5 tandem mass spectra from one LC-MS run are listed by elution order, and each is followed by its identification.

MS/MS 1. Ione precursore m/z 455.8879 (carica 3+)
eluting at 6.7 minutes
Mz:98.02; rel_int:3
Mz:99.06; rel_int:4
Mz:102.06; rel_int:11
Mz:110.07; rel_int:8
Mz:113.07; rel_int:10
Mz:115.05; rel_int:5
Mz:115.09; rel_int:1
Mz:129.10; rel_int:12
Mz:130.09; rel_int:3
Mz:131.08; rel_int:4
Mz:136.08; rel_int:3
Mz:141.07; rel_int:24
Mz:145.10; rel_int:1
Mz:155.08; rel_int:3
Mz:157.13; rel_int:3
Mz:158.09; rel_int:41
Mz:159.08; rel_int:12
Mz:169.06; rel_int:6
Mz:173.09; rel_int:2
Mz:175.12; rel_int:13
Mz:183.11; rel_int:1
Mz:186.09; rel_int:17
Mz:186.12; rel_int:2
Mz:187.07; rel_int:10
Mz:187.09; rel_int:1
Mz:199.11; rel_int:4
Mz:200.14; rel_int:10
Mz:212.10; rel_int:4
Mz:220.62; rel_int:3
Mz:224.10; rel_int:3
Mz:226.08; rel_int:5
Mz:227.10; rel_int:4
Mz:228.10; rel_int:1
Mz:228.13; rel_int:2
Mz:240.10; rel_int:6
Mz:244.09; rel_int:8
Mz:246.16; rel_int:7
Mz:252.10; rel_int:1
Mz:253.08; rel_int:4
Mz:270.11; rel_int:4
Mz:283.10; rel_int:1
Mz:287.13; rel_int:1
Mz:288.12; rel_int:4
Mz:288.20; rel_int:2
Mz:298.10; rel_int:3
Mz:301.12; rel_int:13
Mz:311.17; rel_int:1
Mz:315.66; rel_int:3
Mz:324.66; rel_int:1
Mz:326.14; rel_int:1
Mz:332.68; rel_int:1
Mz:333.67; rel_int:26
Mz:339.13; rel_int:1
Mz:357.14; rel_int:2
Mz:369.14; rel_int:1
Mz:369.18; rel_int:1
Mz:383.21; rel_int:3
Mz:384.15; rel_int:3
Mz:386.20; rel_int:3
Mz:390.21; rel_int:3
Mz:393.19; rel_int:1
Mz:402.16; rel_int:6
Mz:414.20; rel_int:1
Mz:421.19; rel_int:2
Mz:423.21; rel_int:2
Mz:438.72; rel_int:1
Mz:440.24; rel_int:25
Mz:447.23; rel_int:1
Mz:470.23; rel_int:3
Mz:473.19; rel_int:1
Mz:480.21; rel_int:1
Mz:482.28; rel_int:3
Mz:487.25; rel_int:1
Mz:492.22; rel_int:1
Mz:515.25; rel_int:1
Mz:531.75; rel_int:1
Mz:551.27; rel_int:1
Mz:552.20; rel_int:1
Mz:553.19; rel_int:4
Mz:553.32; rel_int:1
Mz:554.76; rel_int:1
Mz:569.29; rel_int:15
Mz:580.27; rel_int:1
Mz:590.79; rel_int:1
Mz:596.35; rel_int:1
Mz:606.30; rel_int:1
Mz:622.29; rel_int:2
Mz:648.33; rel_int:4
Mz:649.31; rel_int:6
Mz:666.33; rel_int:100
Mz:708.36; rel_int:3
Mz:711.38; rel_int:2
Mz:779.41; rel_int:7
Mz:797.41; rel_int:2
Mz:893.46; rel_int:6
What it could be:
1. NATGENLPEGHAR, probability 99%
Ions assigned: immonium E = 102.06, immonium H = 110.07, internal TG-CO = 131.08, internal TG-H2O = 141.07, internal AT-CO = 145.10, internal AT-H2O = 155.08, a2 = 158.09, internal TG = 159.08, b2-NH3 = 169.06, internal AT = 173.09, y1 = 175.12, b2 = 186.09, internal GE = 187.07, internal PE-CO = 199.11, internal NL-CO = 200.14, y4²⁺ = 220.62, internal EN-H2O = 226.08, internal PE = 227.10, internal NL = 228.13, internal EN = 244.09, y2 = 246.16, b3-NH3 = 270.11, internal GEN-H2O = 283.10, b3 = 287.13, internal TGE = 288.12, internal GEN = 301.12, y6-H2O²⁺ = 324.66, b4-H2O = 326.14, y6²⁺ = 333.67, y3 = 383.21, y7²⁺ = 390.21, internal TGEN = 402.16, internal GENL = 414.20, y4-NH3 = 423.21, y8-NH3²⁺ = 438.72, y4 = 440.24, y8²⁺ = 447.23, b5 = 473.19, internal PEGHA = 492.22, y10-NH3²⁺ = 531.75, y5-H2O = 551.27, y11²⁺ = 590.79, y6-H2O = 648.33, y6-NH3 = 649.31, y6 = 666.33, y7 = 779.41, y8 = 893.46

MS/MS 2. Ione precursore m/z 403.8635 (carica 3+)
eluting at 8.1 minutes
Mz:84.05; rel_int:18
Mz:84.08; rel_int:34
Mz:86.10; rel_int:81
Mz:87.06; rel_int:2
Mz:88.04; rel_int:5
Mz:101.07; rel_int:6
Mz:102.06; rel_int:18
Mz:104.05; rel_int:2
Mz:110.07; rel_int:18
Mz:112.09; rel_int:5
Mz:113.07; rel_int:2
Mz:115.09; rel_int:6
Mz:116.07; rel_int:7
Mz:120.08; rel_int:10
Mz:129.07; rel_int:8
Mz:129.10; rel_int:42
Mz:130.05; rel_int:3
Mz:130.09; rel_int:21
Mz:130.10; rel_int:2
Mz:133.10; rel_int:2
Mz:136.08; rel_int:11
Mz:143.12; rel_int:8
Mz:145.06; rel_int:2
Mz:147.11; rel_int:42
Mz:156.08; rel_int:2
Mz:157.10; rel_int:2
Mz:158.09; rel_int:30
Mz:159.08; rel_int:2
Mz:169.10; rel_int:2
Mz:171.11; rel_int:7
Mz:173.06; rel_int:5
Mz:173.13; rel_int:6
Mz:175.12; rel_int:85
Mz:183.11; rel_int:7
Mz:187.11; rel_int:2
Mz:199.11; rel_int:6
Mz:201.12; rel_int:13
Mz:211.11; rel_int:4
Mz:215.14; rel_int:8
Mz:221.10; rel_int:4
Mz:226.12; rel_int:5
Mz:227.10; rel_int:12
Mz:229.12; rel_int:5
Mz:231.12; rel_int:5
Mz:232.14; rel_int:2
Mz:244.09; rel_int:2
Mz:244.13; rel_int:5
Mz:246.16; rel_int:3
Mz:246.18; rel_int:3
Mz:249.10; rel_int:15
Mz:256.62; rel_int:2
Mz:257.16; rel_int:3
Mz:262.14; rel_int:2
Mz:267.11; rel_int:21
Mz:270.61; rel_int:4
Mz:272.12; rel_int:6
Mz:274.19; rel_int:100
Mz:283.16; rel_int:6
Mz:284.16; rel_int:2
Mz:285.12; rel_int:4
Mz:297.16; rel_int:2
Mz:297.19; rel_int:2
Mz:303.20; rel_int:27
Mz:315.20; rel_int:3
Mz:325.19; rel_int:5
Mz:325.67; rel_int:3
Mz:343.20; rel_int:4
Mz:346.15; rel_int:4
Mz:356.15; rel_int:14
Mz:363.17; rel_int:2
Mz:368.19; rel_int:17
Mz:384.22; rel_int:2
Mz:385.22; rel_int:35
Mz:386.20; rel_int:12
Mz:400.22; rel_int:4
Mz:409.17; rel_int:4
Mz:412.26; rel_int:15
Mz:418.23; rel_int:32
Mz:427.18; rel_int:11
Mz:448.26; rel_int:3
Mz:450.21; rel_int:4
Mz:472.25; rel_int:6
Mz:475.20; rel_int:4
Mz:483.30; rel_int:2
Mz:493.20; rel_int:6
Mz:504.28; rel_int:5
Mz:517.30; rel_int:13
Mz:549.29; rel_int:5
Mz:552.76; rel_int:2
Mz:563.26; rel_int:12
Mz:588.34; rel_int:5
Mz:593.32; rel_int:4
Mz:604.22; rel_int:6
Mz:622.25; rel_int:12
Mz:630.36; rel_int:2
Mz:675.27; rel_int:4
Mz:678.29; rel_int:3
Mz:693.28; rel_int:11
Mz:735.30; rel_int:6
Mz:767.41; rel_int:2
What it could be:
1. EHPEEAVDGVK, probability 99%
Ions assigned: immonium E-H2O = 84.05, immonium K-NH3 = 84.08, immonium D = 88.04, a1 = 102.06, immonium H = 110.07, y1-H2O = 129.10, y1-NH3 = 130.09, y1 = 147.11, y2 = 246.18, b2-H2O = 249.10, b2 = 267.11, internal VDG = 272.12, y3 = 303.20, b3-H2O = 346.15, internal PEE = 356.15, y4-H2O = 400.22, y4 = 418.23, internal PEEA = 427.18, b4-H2O = 475.20, b4 = 493.20, y5 = 517.30, y6 = 588.34, b5 = 622.25, b6-H2O = 675.27, b6 = 693.28

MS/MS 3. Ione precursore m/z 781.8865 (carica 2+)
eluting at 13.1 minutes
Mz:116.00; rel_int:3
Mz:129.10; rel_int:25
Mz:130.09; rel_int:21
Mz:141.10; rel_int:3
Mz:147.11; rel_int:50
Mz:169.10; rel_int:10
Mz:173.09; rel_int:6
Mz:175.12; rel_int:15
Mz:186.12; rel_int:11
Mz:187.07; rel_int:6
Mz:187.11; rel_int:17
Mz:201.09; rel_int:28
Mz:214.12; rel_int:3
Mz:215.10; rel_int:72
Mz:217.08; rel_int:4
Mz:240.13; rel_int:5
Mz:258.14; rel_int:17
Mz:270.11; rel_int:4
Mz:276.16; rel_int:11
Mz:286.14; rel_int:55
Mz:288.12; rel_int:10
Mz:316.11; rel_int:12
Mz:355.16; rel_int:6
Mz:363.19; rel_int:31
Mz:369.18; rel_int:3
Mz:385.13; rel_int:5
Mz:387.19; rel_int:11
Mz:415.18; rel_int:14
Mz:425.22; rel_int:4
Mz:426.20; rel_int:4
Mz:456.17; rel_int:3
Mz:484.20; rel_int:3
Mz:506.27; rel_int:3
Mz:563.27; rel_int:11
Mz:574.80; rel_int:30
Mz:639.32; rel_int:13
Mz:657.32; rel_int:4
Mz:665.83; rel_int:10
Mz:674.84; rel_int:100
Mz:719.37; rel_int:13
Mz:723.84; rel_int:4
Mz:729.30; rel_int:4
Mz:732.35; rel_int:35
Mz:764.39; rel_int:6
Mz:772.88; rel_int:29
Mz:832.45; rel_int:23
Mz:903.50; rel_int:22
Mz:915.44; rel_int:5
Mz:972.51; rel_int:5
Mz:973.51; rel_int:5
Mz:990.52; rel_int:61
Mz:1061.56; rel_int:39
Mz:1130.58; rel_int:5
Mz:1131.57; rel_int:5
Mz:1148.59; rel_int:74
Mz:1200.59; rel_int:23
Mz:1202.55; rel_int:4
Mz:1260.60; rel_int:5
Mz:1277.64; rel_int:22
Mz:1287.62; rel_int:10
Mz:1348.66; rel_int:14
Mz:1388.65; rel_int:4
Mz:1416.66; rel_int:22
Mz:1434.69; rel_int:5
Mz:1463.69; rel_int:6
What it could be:
1. VDAESASALRAESEK, probability 99%
Ions assigned: y1-H2O = 129.10, y1-NH3 = 130.09, y1 = 147.11, internal AE-CO = 173.09, internal DA = 187.07, a2 = 187.11, internal AE = 201.09, b2 = 215.10, internal ES = 217.08, a3 = 258.14, internal AES-H2O = 270.11, y2 = 276.16, b3 = 286.14, internal AES = 288.12, internal DAE = 316.11, y3 = 363.19, a4 = 387.19, b4 = 415.18, b5-H2O = 484.20, y5 = 563.27, y11²⁺ = 574.80, y12²⁺ = 639.32, y13-H2O²⁺ = 665.83, y13²⁺ = 674.84, y6 = 719.37, y14-NH3²⁺ = 723.84, y14²⁺ = 732.35, precursor-H2O²⁺ = 772.88, y7 = 832.45, y8 = 903.50, y9-H2O = 972.51, y9-H2O isotope = 973.51, y9 = 990.52, y10 = 1061.56, y11-H2O = 1130.58, y11-NH3 = 1131.57, y11 = 1148.59, b12 = 1200.59, y12-NH3 = 1260.60, y12 = 1277.64, b13 = 1287.62, y13 = 1348.66, b14 = 1416.66, y14 = 1463.69

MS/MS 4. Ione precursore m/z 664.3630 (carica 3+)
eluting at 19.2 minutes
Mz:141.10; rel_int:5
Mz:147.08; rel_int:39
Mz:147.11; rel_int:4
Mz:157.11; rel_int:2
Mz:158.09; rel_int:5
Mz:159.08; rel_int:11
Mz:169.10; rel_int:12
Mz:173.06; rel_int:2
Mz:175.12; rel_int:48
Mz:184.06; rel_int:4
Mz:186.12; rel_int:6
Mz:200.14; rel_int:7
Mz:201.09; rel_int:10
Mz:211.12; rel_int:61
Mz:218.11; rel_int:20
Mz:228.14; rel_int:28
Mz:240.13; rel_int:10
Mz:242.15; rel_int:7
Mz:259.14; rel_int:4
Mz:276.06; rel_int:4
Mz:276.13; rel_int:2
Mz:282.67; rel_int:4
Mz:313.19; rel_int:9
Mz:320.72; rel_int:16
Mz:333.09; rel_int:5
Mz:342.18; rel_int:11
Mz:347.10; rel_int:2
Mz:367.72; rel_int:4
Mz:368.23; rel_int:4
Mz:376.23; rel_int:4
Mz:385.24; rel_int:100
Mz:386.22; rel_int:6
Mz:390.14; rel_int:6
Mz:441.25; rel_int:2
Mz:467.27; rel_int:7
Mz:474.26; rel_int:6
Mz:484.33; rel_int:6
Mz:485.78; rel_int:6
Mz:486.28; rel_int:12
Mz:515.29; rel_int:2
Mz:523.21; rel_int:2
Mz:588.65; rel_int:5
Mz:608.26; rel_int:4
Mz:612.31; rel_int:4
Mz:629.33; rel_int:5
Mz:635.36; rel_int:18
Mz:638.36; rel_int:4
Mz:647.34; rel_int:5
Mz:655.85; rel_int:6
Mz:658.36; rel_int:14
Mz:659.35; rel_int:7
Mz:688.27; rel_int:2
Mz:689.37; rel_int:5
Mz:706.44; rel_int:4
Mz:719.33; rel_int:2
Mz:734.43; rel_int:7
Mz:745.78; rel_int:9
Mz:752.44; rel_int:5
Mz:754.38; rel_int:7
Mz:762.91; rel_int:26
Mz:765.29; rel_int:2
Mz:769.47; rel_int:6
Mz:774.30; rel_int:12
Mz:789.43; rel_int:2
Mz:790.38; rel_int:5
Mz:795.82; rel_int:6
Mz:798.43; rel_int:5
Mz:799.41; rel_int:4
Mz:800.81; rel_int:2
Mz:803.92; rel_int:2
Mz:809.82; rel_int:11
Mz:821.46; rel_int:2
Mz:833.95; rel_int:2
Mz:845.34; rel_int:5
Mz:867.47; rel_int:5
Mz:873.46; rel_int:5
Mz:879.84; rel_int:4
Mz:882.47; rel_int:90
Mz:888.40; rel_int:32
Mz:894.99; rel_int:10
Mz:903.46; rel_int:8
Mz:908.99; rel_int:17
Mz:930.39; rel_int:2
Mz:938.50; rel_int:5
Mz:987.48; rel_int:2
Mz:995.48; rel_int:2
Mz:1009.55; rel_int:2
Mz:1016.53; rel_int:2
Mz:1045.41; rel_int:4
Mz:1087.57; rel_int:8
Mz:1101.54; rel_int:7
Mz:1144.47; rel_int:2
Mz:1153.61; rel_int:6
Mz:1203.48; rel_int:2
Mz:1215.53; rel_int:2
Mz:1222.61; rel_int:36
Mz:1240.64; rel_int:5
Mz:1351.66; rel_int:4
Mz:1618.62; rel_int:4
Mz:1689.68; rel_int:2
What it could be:
1. ARPAAPAVSSGAADERVPLR, probability 99%
Ions assigned: internal PA-CO = 141.10, y1-H2O = 157.11, y1-NH3 = 158.09, internal PA = 169.10, y1 = 175.12, b2-NH3 = 211.12, b2 = 228.14, internal PAA = 240.13, b6²⁺ = 282.67, y5²⁺ = 320.72, b8²⁺ = 367.72, y3-NH3 = 368.23, y6-H2O²⁺ = 376.23, y6²⁺ = 385.24, b5 = 467.27, b11-H2O²⁺ = 474.26, y4 = 484.33, y18³⁺ = 588.65, y12²⁺ = 629.33, b7 = 635.36, precursor-H2O³⁺ = 658.36, b8 = 734.43, y6-NH3 = 752.44, b16²⁺ = 754.38, y15²⁺ = 762.91, y6 = 769.47, y16-H2O²⁺ = 789.43, y16²⁺ = 798.43, b17²⁺ = 803.92, b9 = 821.46, y17²⁺ = 833.95, y7-NH3 = 867.47, y18-H2O²⁺ = 873.46, y18²⁺ = 882.47, b19²⁺ = 908.99, y8-NH3 = 938.50, y9-NH3 = 1009.55, b14 = 1222.61, y12-NH3 = 1240.64, b15 = 1351.66
Probable second peptide in the scan: NLNVPTAARDEE [z=2] - b3 = 342.18, b4 = 441.25, y8 = 888.40, y9 = 987.48

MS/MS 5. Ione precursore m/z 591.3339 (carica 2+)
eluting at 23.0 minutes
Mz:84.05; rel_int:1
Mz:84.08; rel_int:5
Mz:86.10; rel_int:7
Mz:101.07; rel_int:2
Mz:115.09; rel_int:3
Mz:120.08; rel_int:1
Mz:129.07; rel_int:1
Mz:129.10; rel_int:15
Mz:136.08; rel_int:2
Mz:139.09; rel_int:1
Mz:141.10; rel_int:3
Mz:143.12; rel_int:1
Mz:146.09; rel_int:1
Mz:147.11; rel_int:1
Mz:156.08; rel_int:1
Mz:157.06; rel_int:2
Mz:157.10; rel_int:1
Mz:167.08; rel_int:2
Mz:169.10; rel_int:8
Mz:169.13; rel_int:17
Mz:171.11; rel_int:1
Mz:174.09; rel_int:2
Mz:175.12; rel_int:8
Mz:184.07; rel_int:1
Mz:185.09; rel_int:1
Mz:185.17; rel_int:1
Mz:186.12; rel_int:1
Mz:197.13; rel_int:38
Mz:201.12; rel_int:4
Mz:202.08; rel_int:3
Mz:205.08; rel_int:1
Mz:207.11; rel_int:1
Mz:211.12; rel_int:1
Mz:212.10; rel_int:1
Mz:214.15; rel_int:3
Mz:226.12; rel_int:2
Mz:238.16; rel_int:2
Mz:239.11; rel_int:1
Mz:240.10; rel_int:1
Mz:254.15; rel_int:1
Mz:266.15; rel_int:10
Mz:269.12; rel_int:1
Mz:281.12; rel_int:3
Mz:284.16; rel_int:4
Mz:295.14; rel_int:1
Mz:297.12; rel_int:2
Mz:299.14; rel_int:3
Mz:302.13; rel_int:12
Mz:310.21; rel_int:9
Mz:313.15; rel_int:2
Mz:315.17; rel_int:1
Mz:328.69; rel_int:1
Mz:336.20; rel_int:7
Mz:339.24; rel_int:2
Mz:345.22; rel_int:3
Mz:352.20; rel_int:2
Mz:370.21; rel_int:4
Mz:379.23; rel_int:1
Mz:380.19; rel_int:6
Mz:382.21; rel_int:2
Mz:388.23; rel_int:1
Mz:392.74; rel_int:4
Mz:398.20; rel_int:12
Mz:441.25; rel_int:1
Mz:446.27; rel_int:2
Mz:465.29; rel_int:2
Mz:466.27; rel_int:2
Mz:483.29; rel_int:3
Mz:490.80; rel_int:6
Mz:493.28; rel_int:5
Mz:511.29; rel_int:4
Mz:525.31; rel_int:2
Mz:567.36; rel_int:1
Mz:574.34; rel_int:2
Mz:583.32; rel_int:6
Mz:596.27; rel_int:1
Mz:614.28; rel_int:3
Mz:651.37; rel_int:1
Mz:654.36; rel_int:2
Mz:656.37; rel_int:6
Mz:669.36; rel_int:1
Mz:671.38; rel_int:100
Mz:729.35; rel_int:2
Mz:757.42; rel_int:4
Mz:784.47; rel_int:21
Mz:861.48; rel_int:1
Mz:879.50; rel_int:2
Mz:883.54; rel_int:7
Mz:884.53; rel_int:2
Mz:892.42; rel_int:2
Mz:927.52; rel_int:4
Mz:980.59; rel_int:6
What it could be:
1. GGSPVIPQTAVR, probability 99%
Ions assigned: immonium Q-NH3 = 84.05, immonium L/I = 86.10, immonium Q = 101.07, internal AV-CO = 143.12, internal SP-CO = 157.10, internal SP-H2O = 167.08, internal PV-CO = 169.13, internal AV = 171.11, a3 = 174.09, y1 = 175.12, b3-H2O = 184.07, internal SP = 185.09, internal PV = 197.13, b3 = 202.08, internal PQ = 226.12, internal SPV-H2O = 266.15, b4-H2O = 281.12, internal SPV = 284.16, b4 = 299.14, internal PVI = 310.21, y6²⁺ = 336.20, y3 = 345.22, a5 = 370.21, b5-H2O = 380.19, y7²⁺ = 392.74, b5 = 398.20, y4 = 446.27, y9²⁺ = 490.80, b6-H2O = 493.28, y10-H2O²⁺ = 525.31, y5 = 574.34, y6-NH3 = 654.36, y6 = 671.38, y7 = 784.47, y8 = 883.54, y9 = 980.59

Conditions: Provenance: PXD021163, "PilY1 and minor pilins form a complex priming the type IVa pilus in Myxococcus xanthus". Organism(s): Myxococcus xanthus DK 1622. The study asks how PilY1 and four minor pilins contribute to type IVa pilus extension in Myxococcus xanthus. Label-free proteomics was used on whole-cell extracts of cells grown on CTT agar and on pull-downs of tagged PilY1.3 or PilW3 against tagged GFP controls, to find interaction partners within the pilus machine. Experimental condition: strain: DK1622 derivative. Proteins were proteolysed with trypsin. Instrument used: Q Exactive.